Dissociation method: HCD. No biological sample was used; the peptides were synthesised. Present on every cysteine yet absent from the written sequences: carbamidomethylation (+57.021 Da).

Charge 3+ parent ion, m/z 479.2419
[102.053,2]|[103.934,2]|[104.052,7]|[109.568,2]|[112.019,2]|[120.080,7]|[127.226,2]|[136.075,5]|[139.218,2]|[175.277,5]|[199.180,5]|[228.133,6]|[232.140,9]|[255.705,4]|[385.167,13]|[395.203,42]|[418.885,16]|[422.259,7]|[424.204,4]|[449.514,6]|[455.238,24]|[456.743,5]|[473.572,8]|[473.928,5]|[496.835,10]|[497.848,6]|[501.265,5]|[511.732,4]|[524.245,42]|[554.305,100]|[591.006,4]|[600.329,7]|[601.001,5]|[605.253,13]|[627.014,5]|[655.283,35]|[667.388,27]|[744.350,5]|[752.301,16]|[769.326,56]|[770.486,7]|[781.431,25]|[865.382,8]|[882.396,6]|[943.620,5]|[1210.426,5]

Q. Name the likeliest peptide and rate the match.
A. HGLFVINMEYGR - 99%

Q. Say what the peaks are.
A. 232.140 -> y2 | 395.203 -> y3 | 524.245 -> y4 | 655.283 -> y5 | 769.326 -> y6 | 385.167 -> y6++ | 455.238 -> b4 | 554.305 -> b5 | 667.388 -> b6 | 781.431 -> b7 | 456.743 -> b8++ | 752.301 -> y6-NH3 | 865.382 -> y7-NH3 | 473.572 -> prec-NH3+++ | 228.133 -> int(IN) | 102.053 -> E immonium | 104.052 -> M immonium | 120.080 -> F immonium | 136.075 -> Y immonium

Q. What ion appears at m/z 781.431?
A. m/z 781.431 is b7: the first 7 residues (HGLFVIN), charge 1+.

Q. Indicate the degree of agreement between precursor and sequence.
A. Taking 479.2432 as the calculated m/z, the error equals -2.7 ppm.

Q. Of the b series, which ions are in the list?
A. b4, b5, b6, b7 and b8.

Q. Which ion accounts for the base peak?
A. At m/z 554.305: b5, corresponding to the first 5 residues (HGLFV), charge 1+.